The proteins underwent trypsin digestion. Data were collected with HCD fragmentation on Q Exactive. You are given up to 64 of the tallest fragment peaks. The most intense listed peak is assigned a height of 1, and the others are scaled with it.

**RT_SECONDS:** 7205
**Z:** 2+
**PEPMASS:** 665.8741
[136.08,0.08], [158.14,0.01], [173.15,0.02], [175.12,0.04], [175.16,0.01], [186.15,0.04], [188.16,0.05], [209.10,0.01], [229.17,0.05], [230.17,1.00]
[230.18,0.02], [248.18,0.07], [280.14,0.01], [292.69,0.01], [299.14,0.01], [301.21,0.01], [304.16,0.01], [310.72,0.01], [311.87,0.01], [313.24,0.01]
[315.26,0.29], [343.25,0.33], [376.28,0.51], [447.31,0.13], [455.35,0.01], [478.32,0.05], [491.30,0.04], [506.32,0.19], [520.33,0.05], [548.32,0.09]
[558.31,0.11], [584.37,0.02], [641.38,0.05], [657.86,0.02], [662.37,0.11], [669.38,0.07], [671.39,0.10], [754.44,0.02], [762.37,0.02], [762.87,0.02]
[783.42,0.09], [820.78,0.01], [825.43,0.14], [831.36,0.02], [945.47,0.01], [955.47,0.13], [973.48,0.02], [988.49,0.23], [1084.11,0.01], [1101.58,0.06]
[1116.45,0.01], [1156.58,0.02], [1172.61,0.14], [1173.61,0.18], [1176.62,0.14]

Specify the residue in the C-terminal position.
It is lysine (K).

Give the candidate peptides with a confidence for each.
(+229.16)-IYYNGDK(+229.16)
How sure: very strong

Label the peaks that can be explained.
- 230.17: intact tag
- 376.28: y1
- 343.25: b1
- 315.26: a1
- 988.49: y6
- 506.32: b2
- 825.43: y5
- 955.47: b6
- 662.37: y4
- 548.32: y3
- 783.42: b4
- 136.08: Y immonium
- 669.38: b3
- 478.32: a2
- 641.38: a3
- 491.30: y2

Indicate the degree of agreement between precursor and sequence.
m/z calculated: 665.8740. Resulting error: +0.2 ppm.

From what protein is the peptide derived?
Coagulation factor XIII B chain (F13B, P05160), residues 353 to 359.